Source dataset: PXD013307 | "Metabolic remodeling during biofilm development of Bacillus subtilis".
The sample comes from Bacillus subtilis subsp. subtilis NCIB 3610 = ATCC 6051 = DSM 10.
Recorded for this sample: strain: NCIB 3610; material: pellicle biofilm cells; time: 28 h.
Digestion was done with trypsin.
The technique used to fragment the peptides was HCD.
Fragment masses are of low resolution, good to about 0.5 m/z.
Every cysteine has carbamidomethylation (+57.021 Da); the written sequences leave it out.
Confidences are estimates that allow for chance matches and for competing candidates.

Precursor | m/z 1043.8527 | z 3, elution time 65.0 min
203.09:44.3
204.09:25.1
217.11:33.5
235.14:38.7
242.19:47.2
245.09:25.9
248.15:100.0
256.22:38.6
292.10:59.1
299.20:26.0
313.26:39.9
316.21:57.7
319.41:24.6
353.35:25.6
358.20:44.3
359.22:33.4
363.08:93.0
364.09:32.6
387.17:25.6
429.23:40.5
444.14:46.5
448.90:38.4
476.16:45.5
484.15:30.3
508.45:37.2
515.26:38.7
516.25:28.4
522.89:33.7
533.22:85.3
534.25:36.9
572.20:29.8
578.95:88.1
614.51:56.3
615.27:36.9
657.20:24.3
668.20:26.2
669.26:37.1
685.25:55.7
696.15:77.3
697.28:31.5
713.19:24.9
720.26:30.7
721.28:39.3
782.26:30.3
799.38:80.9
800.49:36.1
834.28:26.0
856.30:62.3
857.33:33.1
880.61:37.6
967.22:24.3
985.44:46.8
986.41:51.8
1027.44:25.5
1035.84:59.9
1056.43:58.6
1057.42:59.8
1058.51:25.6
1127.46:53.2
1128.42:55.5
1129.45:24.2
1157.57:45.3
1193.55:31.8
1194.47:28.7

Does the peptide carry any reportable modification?
Nope.

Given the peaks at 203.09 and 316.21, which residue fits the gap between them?
The separation is 113.12, consistent with leucine or isoleucine (L/I) at residue mass 113.08.

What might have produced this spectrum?
MAIQAGLNPFLAYQLGSLNAAECYGLDTK
Estimated confidence: 99%
Alternatives: n/a

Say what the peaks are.
203.09 -> b2, 248.15 -> y2, 316.21 -> b3, 363.08 -> y3, 364.09 -> y3 13C, 444.14 -> b4, 476.16 -> y4, 515.26 -> b5, 533.22 -> y5, 534.25 -> y5 13C, 572.20 -> b6, 668.20 -> b7-NH3, 685.25 -> b7, 696.15 -> y6, 697.28 -> y6 13C, 799.38 -> b8, 800.49 -> b8 13C, 856.30 -> y7, 857.33 -> y7 13C, 985.44 -> y8, 1056.43 -> y9, 1127.46 -> y10

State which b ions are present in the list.
b2, b3, b4, b5, b6, b7 and b8.